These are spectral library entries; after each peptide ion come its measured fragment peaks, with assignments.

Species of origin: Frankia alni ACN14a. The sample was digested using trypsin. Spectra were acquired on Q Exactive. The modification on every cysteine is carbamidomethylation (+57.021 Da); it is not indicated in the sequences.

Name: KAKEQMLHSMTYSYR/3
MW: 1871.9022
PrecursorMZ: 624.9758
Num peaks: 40
129.102 813
158.092 141 y_1-NH3+
175.119 443 y_1+
187.070 140
200.139 177 b_2+
221.083 128
225.043 183
239.095 389
258.107 144 int(EQ)
269.161 442
295.102 161
299.059 130
332.680 270
448.227 122
469.761 141
475.248 368 b_8-NH3++
483.764 236 b_8++
513.722 125 y_8-H2O++
522.730 237 y_8++
588.276 197 y_4+
606.301 238
613.625 129
616.788 244
618.969 198 precursor-H2O+++
664.344 129
666.351 145
689.326 350 y_5+
734.360 257
764.835 126 y_12-NH3++
773.337 143 y_12++
805.398 270
806.389 137
820.364 398 y_6+
829.450 131 b_7+
837.392 237 y_13++
837.895 300 y_13++ isotope
872.909 283 y_14++
907.397 999 y_7+
1044.457 495 y_8+
1157.529 140 y_9+
Confidence: high

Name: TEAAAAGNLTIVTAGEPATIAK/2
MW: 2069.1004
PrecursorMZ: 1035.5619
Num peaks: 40
203.102 66 a_2+
214.118 68 int(AAA)
218.150 121 y_2+
226.117 72
231.098 192 b_2+
252.133 73 int(PAT-H2O)
270.144 68 int(PAT)
284.124 99 b_3-H2O+
302.135 378 b_3+
331.233 104 y_3+
355.160 100 b_4-H2O+
373.172 207 b_4+
399.187 81 int(EPAT)
426.199 253 b_5-H2O+
432.282 101 y_4+
444.209 166 b_5+
497.236 174 b_6-H2O+
515.244 101 b_6+
554.252 79 b_7-H2O+
600.372 999 y_6+
669.284 147 b_8-NH3+
686.313 67 b_8+
781.383 74 b_9-H2O+
786.435 426 y_8+
799.394 214 b_9+
857.473 313 y_9+
865.408 73
882.428 87 b_10-H2O+
958.521 597 y_10+
995.521 84 b_11-H2O+
1057.588 715 y_11+
1170.672 370 y_12+
1271.722 706 y_13+
1373.709 69
1384.803 196 y_14+
1498.856 138 y_15+
1555.869 381 y_16+
1626.904 252 y_17+
1697.944 86 y_18+
1698.918 67
Confidence: high

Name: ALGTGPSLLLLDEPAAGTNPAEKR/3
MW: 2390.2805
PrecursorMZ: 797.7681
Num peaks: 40
169.097 175 int(PA)
175.119 383 y_1+
185.129 367 b_2+
185.165 166
242.150 187 b_3+
288.117 168
303.214 216 y_2+
342.129 220 int(DEP)
416.260 201
556.297 458 y_11++
600.349 267 y_5+
678.331 164 y_13++
707.359 182
730.400 167
734.873 205 y_14++
735.374 255 y_14++ isotope
741.866 176
791.417 269 y_15++
801.440 180
806.426 328
847.957 302 y_16++
872.459 506 y_8+
933.980 359
943.497 339 y_9+
971.380 193
996.551 286 y_19++
1014.530 206 y_10+
1015.524 381
1025.054 191 y_20++
1089.588 170
1104.095 204 y_22++
1111.587 999 y_11+
1114.590 216
1134.447 279
1141.599 353
1240.623 274 y_12+
1251.649 203
1355.658 403 y_13+
1468.742 283 y_14+
1581.832 163 y_15+
Confidence: high

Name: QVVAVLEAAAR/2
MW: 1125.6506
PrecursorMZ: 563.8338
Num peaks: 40
86.097 433 imm. L/I
101.071 98 a_1+
129.103 81
143.118 105 int(VA-CO)
155.118 78
171.113 137 int(VA)
173.129 214
175.119 275 y_1+
182.129 513
183.113 347
200.106 154
200.139 799 a_2+
201.123 72
210.124 419 b_2-H2O+
215.139 189 int(LE-CO)
228.134 382 b_2+
243.134 200 int(LE)
258.160 117
272.172 73
282.182 100
309.193 166 b_3-H2O+
310.175 474 b_3-NH3+
327.202 116 b_3+
380.230 158 b_4-H2O+
381.213 346 b_4-NH3+
388.230 312 y_4+
398.245 81
476.245 105
517.273 290 y_5+
554.827 345 precursor-H2O++
571.320 358
575.315 109
630.358 796 y_6+
684.407 87
688.404 107
729.426 479 y_7+
740.394 81
800.463 740 y_8+
883.501 164
899.531 999 y_9+
Confidence: high